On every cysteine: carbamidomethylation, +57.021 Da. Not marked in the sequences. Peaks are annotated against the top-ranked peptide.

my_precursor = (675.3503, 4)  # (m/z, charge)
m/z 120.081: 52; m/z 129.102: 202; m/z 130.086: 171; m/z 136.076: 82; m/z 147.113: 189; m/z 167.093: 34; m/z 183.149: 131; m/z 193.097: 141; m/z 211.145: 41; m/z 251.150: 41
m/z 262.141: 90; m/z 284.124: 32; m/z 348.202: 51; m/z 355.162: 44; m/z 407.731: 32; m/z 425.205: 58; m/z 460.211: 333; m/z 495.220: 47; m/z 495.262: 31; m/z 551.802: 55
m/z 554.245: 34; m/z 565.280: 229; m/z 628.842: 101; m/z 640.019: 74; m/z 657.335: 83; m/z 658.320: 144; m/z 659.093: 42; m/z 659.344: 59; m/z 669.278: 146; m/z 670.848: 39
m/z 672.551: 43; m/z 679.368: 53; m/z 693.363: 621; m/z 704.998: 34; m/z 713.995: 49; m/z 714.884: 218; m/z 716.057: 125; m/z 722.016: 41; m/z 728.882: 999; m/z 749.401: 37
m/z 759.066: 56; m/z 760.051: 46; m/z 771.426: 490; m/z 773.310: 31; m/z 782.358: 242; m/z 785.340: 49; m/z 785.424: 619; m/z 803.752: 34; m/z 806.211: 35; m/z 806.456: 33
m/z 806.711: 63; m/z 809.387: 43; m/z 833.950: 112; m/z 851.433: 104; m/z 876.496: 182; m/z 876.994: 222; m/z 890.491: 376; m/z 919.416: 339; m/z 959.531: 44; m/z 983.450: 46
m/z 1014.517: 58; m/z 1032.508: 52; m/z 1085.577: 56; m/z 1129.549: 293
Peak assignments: 120.08 imm F, 129.10 y1-H2O, 130.09 y1-NH3, 136.08 imm Y, 147.11 y1, 183.15 int(LP-CO), 211.15 int(LP), 251.15 int(IH), 262.14 y2, 284.12 int(PGE), 348.20 b6-H2O++, 355.16 int(PGEA), 425.21 y3, 460.21 y7++, 495.22 int(HIDE), 495.26 b8++, 551.80 b9++, 554.25 y4, 565.28 y9++, 628.84 b11++, 657.34 y11++, 669.28 y5, 670.85 precursor-H2O++++, 693.36 b12++, 728.88 b13++, 782.36 y6, 785.42 b14++, 833.95 b15++, 851.43 b22+++, 890.49 b16++, 919.42 y7, 1032.51 y8, 1085.58 b9-NH3, 1129.55 y9
Candidate: AISREREFLPGEAIPIHIDEYDK
Est. probability: 0.99
Molecular formula: C121H188N32O38; Calculated monoisotopic mass: 2697.3762 Da; Precursor error: -1.5 ppm; Bonds covered: 14 of 22; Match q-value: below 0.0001; From protein: Trafficking protein particle complex subunit 8 (LOC113496471, A0A7E5VT83); Location: 1181-1203; Protein's organism: Trichoplusia ni; Order not shown by the fragments: A1-F8, P10-G11

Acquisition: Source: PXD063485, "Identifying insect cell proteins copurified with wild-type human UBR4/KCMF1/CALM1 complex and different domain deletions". Sample organism: Trichoplusia ni. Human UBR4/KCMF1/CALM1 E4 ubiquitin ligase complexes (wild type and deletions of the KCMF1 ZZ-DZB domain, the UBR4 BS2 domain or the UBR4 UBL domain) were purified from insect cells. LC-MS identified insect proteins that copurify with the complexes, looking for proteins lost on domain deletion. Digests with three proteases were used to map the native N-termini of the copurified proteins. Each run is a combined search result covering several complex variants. Digestion protease: trypsin. The instrument in this experiment was Orbitrap Exploris 480; ions were fragmented by HCD.